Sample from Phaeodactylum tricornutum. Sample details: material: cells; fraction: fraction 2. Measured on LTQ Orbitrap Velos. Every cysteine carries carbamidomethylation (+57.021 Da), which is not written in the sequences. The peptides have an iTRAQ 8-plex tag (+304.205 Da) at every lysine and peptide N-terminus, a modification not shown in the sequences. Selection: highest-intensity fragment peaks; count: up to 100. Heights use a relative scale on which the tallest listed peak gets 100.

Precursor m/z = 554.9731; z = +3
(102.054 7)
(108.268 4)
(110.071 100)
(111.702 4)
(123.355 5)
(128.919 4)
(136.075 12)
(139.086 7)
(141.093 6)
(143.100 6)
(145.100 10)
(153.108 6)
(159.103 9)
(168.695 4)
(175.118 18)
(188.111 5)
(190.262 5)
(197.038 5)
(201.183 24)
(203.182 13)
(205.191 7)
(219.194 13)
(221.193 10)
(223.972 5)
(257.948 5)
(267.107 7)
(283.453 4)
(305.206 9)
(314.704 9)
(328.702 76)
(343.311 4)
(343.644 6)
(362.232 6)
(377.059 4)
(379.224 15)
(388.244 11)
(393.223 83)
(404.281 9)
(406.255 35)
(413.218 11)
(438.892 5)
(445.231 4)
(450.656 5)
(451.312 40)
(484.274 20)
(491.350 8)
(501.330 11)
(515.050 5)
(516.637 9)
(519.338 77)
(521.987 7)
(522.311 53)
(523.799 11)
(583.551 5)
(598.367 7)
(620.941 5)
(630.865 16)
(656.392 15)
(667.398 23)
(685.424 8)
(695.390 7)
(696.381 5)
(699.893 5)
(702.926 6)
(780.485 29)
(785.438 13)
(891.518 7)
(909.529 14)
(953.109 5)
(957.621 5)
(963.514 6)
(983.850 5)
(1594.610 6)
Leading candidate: TIHEIS[Phospho]FK (firm)
Mods: phosphorylation on S6
Elemental formula: C59[13C]14H120N17[15N]2O22P
Backbone bonds with an ion: 6 of 7
Neutral mass: 1661.897 Da
Order not fixed by the main ion series: I5-S6
Marked peaks: 451.312 is y1, 598.367 is y2, 406.255 is b1, 519.338 is b2, 656.392 is b3, 328.702 is b3++, 785.438 is b4, 393.223 is b4++, 667.398 is y3-H3PO4, 780.485 is y4-H3PO4, 909.529 is y5-H3PO4, 523.799 is y6-H3PO4++, 501.330 is b2-H2O, 484.274 is b6-H3PO4++, 491.350 is a2, 522.311 is precursor-H3PO4+++, 267.107 is int HE, 102.054 is E immonium, 110.071 is H immonium, 305.206 is cleaved tag